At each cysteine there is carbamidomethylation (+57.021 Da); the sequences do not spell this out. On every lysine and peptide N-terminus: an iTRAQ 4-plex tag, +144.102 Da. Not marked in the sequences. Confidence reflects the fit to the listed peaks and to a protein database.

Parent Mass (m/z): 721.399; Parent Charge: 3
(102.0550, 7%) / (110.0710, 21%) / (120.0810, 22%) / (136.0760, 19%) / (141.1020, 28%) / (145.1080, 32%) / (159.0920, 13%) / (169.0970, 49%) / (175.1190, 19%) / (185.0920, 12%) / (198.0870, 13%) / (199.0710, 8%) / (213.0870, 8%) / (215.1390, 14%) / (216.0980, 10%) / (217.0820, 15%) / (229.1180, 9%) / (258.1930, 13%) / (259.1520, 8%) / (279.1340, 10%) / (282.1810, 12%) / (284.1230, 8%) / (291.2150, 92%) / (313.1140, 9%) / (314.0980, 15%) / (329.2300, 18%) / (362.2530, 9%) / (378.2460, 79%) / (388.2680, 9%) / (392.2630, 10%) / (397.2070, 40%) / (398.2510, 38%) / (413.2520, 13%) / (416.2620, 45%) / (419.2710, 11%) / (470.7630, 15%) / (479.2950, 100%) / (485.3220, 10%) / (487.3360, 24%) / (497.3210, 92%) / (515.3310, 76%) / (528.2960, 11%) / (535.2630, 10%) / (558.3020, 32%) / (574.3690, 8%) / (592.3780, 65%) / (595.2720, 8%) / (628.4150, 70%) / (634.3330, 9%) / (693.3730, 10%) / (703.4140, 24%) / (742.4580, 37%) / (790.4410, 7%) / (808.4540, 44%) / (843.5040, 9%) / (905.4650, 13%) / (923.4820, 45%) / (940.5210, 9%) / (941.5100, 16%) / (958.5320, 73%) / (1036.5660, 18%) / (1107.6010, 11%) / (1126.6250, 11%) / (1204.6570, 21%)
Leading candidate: LASVLNTDPALDSELTSK
Match confidence: 0.99
PTMs: only the fixed ones; Matched intensity: 82%; Bonds covered: 16 of 17; Order not fixed by the main ion series: S13-E14
Ion assignments:
479.2950 → y3
291.2150 → y1
497.3210 → b4-H2O
378.2460 → y2
515.3310 → b4
958.5320 → b8
628.4150 → b5
592.3780 → y4
169.0970 → PA internal
923.4820 → y7
416.2620 → b3
808.4540 → y6
397.2070 → DPAL internal
398.2510 → b3-H2O
742.4580 → b6
145.1080 → tag ion
141.1020 → PA-CO internal
703.4140 → y5-H2O
487.3360 → a4
1204.6570 → y10
329.2300 → b2
1036.5660 → y8
941.5100 → b8-NH3
217.0820 → TD internal
215.1390 → LT internal
905.4650 → y7-H2O
198.0870 → NT-H2O internal
258.1930 → b1
282.1810 → PAL internal
185.0920 → DP-CO internal
1107.6010 → y9
1126.6250 → b10
216.0980 → NT internal
388.2680 → a3
229.1180 → LD internal
843.5040 → b7
940.5210 → b8-H2O
284.1230 → DPA internal
213.0870 → DP internal
199.0710 → TD-H2O internal
574.3690 → y4-H2O
790.4410 → y6-H2O
102.0550 → immonium E

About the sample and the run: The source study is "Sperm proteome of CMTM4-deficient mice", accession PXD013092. The biological material was derived from Mus musculus. Digestion of the proteins employed trypsin. Tandem mass spectra were obtained on Q Exactive.